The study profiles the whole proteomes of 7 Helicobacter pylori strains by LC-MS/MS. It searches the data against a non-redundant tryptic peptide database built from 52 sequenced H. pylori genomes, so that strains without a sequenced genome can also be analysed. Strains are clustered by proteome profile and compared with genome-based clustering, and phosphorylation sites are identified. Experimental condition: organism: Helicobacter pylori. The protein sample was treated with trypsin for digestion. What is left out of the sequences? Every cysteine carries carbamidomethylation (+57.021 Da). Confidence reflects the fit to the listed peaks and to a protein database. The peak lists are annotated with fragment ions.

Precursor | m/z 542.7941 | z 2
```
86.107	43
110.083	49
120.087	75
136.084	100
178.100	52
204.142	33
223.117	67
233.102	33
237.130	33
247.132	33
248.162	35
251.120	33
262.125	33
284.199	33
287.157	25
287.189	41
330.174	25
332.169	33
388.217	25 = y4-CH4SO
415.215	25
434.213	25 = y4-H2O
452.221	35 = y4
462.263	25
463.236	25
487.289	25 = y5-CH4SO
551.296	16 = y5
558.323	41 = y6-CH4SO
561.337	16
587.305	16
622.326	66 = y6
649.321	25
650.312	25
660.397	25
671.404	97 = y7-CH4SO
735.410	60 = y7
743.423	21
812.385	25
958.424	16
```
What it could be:
#1 YSVIAVM[+15.9949]TGK - 0.90
Modifications: oxidation on M7; Monoisotopic mass: 1083.5634 Da; Explained intensity: 28%; Cleavages seen: 4 of 9; Protein match: Hydroxyethylthiazole kinase (thiM, O25516); Protein positions: 151-160; Precursor neutral mass: 1083.574 Da; Order not fixed by the main ion series: Y1-V3, M7-K10